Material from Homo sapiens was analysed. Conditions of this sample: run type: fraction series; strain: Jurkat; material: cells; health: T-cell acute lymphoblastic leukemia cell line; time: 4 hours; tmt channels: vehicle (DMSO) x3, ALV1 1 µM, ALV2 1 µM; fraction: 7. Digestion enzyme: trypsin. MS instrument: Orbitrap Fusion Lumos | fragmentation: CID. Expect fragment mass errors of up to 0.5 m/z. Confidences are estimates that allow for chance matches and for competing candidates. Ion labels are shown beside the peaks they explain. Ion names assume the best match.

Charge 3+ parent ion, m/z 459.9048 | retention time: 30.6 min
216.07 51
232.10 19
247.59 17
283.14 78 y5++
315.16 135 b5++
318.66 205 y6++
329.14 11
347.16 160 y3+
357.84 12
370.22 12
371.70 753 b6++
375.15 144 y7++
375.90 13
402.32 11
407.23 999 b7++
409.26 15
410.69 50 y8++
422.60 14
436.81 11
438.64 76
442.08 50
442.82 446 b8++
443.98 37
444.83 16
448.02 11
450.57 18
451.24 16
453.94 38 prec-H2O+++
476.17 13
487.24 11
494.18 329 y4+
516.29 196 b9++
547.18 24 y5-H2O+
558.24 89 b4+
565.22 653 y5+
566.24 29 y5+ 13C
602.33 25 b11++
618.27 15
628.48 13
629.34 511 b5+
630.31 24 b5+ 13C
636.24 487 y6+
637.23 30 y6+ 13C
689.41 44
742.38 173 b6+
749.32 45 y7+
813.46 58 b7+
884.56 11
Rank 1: (tmt)-DAAAALAAM(ox)N(deam)GR (95%)
Cleavages seen: 7 of 11
From protein: Nucleolysin TIAR (TIAL1, Q01085)
Location: 60-71